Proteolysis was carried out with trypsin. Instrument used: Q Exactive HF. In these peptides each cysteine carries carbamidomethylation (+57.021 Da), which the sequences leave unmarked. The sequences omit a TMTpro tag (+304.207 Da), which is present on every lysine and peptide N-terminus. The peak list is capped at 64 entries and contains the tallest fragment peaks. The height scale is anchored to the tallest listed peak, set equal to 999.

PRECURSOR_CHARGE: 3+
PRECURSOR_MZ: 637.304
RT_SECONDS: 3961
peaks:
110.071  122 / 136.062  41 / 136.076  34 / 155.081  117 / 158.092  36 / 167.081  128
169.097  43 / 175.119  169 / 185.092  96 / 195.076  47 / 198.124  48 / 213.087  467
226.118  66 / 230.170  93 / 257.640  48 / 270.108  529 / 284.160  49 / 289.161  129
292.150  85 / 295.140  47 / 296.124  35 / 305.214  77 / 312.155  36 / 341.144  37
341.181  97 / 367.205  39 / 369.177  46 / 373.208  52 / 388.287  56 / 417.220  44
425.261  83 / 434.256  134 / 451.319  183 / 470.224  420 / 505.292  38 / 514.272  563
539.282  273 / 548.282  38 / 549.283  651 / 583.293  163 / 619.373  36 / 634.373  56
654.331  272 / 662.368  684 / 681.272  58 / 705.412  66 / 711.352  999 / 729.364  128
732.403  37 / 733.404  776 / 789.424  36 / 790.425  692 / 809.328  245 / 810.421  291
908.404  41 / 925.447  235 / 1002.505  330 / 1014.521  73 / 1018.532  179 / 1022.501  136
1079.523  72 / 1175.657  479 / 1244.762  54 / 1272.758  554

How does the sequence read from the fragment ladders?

The precursor ion at m/z 637.304 carries charge 3+, so its neutral mass is 1908.890 Da.

From the C-terminus, the y series, with water plus one proton (19.018) as its origin:
y1 175.119: +156.101 = R
y(n) 289.161: +114.042 = tentatively N, or G + G
y(n) 417.220: +128.059 = Q
y(n) 514.272: +97.052 = P
y(n) 681.272: +167.000 = S(+79.97)
y(n) 809.328: +128.056 = a gap that may be Q, or A + G (this step gives no order)
y(n) 908.404: +99.076 = V
Going from the last y ion to the whole peptide (MH+): 1001.49 = residues left unassigned

Reading the b ions from the N-terminus, with a proton (1.007) as the start:
b1 434.256: +433.249 = E with the terminal +304.21
b2 549.283: +115.027 = D
b3 662.368: +113.085 = L/I
b4 733.404: +71.036 = A
b5 790.425: +57.021 = G
b7 1002.505: +212.080 = a gap that may be D + P (this step gives no order)

These steps get as far as EDLAG<212.080>V<128.056>S[Phospho]PQ<114.042>R, leaving the gaps open. L = Leu or Ile.

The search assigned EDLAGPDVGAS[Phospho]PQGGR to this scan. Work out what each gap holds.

212.080 = PD (calculated 212.080)
128.056 = GA (calculated 128.059)
114.042 = GG (calculated 114.043)
The whole peptide comes to 1908.890 Da, against 1908.890 measured.

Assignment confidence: 99%
Matched peaks: 175.119 [y1], 289.161 [y3], 417.220 [y4], 514.272 [y5], 257.640 [y5^2+], 681.272 [y6], 809.328 [y8], 908.404 [y9], 434.256 [b1], 549.283 [b2], 662.368 [b3], 733.404 [b4], 790.425 [b5], 1002.505 [b7], 158.092 [y1-NH3], 583.293 [y6-H3PO4], 292.150 [y6-H3PO4^2+], 654.331 [y7-H3PO4], 711.352 [y8-H3PO4], 810.421 [y9-H3PO4], 925.447 [y10-H3PO4], 1022.501 [y11-H3PO4], 1079.523 [y12-H3PO4], 634.373 [a3], 705.412 [a4], 155.081 [int. GP], 185.092 [int. PD-CO], 198.124 [int. PQ-CO], 213.087 [int. PD], 226.118 [int. PQ], 270.108 [int. GPD], 312.155 [int. PDV], 341.144 [int. AGPD], 369.177 [int. GPDV], 305.214 [intact tag]